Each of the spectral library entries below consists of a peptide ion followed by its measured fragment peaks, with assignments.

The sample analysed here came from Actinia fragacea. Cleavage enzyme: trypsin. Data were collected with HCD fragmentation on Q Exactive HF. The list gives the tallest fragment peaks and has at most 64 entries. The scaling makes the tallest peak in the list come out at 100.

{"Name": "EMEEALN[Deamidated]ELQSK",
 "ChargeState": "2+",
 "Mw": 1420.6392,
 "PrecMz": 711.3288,
 "mz": [101.071, 102.055, 104.053, 110.071, 120.081, 129.102, 130.086, 133.043, 136.075, 147.112, 154.049, 167.081, 173.091, 185.091, 215.084, 228.133, 231.097, 233.094, 234.144, 235.074, 241.081, 243.079, 244.165, 245.076, 259.091, 261.089, 265.117, 293.111, 303.779, 307.143, 312.118, 330.128, 336.154, 344.191, 349.117, 358.160, 362.202, 372.120, 376.147, 390.131, 397.253, 408.137, 424.228, 452.222, 462.200, 475.286, 501.161, 565.307, 604.328, 648.316, 719.352, 747.383, 818.418, 832.435, 844.442, 845.441, 903.470, 919.464, 958.475, 959.483, 1014.505, 1032.522, 1161.558, 1186.613],
 "I": [13.9, 47.0, 14.0, 28.2, 11.5, 29.5, 13.6, 11.4, 47.4, 26.4, 20.7, 26.1, 12.0, 30.4, 19.1, 11.4, 12.3, 53.0, 17.6, 34.9, 26.4, 29.0, 22.0, 12.6, 33.5, 26.7, 11.6, 30.9, 19.1, 16.9, 12.2, 25.7, 13.9, 13.0, 33.0, 16.0, 16.1, 26.3, 12.0, 17.8, 17.9, 16.2, 11.7, 47.4, 13.7, 35.7, 31.5, 40.2, 20.0, 24.1, 100.0, 16.0, 14.6, 58.4, 36.6, 78.6, 50.5, 23.8, 14.3, 36.7, 12.6, 24.1, 18.1, 13.0],
 "ion": ["imm. Q", "a1", "imm. M", "", "", "y1-H2O", "y1-NH3", "", "", "y1", "", "", "", "", "", "", "", "a2", "y2", "", "", "b2-H2O", "", "", "", "b2", "", "", "", "", "EEA-H2O internal", "EEA internal", "", "y3-H2O", "", "LN[Deamidated]E internal", "y3", "b3-H2O", "", "b3", "", "", "", "", "", "y4", "b4-H2O", "", "y5", "", "y6", "", "", "y7", "", "", "y8", "", "", "", "y9-H2O", "y9", "y10", ""]}
How sure: firm

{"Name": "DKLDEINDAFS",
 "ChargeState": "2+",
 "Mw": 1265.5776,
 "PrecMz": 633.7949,
 "mz": [102.055, 103.054, 105.066, 106.050, 110.071, 120.081, 129.102, 130.086, 136.075, 147.112, 148.060, 155.081, 173.091, 173.128, 181.060, 183.076, 191.117, 199.071, 201.086, 201.123, 207.112, 210.009, 211.143, 216.097, 217.097, 226.118, 230.076, 235.107, 244.128, 244.165, 248.160, 253.117, 268.165, 284.159, 301.112, 302.170, 330.144, 349.208, 357.212, 358.159, 399.166, 417.176, 429.234, 472.243, 526.819, 536.191, 597.321, 601.281, 620.360, 696.395, 714.362, 785.473, 792.409, 809.475, 821.472, 828.407, 907.431, 943.432, 955.576, 986.477, 996.461, 997.446, 1014.470, 1052.631],
 "I": [6.3, 2.4, 8.1, 5.7, 2.5, 100.0, 20.9, 6.3, 2.1, 11.6, 3.5, 9.3, 9.1, 2.9, 4.8, 4.4, 2.3, 2.0, 4.4, 3.2, 2.0, 3.4, 2.3, 9.8, 1.9, 4.2, 5.0, 4.6, 4.7, 7.9, 5.8, 14.1, 3.1, 3.4, 4.3, 2.3, 2.1, 4.2, 2.4, 3.1, 2.5, 2.1, 2.1, 3.8, 16.9, 3.1, 3.5, 6.7, 3.0, 5.8, 6.0, 5.5, 3.1, 5.7, 2.0, 3.1, 2.4, 12.4, 4.5, 2.1, 1.9, 3.8, 10.3, 13.7],
 "ion": ["imm. E", "", "", "y1", "", "imm. F", "", "", "", "", "", "", "", "", "", "", "", "", "", "", "", "", "", "", "", "b2-H2O", "ND internal", "y2-H2O", "b2", "", "", "y2", "", "", "NDA internal", "", "", "", "b3", "LDE internal", "", "", "", "b4", "", "", "", "b5", "", "", "b6", "", "", "", "", "b7", "", "b8", "", "a9", "b9-H2O", "b9-NH3", "b9", ""]}
How sure: firm

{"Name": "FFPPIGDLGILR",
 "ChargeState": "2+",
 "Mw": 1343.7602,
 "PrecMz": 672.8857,
 "mz": [120.080, 126.054, 132.274, 135.130, 136.075, 139.406, 166.998, 175.118, 182.673, 183.149, 197.781, 199.668, 209.875, 209.888, 211.143, 267.148, 295.143, 303.783, 306.289, 306.615, 307.899, 361.102, 408.084, 430.108, 458.306, 477.290, 480.241, 525.816, 525.862, 533.362, 571.389, 572.325, 649.014, 743.436, 831.290, 856.518, 953.573, 1050.623],
 "I": [13.0, 3.0, 1.7, 1.6, 1.6, 1.3, 1.6, 4.0, 1.9, 6.0, 1.6, 1.7, 5.9, 5.5, 2.9, 13.9, 3.9, 3.8, 1.5, 1.8, 1.6, 1.9, 1.6, 1.9, 2.1, 27.2, 2.0, 100.0, 3.0, 1.9, 10.7, 1.4, 1.5, 13.7, 1.6, 9.6, 29.1, 16.1],
 "ion": ["imm. F", "", "", "", "", "", "", "y1", "", "PI-CO internal", "", "", "", "", "PI internal", "a2", "b2", "", "", "", "", "", "", "", "y4", "y9 2+", "PPIGD internal", "y10 2+", "", "", "y5", "", "", "y7", "", "y8", "y9", "y10"]}
How sure: firm